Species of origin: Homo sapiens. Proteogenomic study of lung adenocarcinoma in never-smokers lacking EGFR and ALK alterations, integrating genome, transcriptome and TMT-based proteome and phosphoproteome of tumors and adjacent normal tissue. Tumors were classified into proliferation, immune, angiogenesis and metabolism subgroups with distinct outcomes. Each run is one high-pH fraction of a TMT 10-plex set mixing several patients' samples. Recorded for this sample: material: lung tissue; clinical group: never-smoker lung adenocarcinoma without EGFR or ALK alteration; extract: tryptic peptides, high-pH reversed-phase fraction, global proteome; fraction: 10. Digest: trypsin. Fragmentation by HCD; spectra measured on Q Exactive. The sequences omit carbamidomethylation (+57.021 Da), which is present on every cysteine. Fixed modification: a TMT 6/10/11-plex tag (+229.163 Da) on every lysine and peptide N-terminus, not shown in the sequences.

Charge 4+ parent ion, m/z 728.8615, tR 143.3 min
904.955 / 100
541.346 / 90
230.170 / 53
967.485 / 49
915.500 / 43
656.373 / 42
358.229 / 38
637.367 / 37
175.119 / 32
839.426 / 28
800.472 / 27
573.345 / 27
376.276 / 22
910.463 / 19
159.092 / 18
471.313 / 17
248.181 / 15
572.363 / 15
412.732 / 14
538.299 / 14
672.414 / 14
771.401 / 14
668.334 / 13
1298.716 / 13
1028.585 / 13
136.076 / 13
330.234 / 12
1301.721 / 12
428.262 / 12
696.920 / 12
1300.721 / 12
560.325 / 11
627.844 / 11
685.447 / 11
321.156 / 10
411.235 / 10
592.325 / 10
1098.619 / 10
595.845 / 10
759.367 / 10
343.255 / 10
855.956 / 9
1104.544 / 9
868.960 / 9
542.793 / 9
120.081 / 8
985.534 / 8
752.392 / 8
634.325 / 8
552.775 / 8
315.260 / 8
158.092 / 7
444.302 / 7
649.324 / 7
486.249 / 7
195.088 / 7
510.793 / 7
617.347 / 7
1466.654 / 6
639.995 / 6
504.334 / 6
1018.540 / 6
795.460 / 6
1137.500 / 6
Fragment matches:
b14^2+ 904.955
whole tag 230.170
y9 967.485
y5 637.367
y1 175.119
y7 839.426
b3 573.345
y8 910.463
immonium W 159.092
y4 538.299
b4 672.414
b16^3+ 668.334
immonium Y 136.076
y2-NH3 321.156
b19^3+ 759.367
b1 343.255
y10 1104.544
immonium F 120.081
y6 752.392
y10^2+ 552.775
a1 315.260
y1-NH3 158.092
b2 444.302
b15^3+ 649.324
internal HG 195.088
Ranking:
#1 ITEVTSEGFRGTWDHGASDVSLYR, probability 0.99
Modifications: only the fixed ones; Formula: C125[13C]4H195N34[15N]O42; Error: -4.6 ppm; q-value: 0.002; Measured neutral mass: 2911.417 Da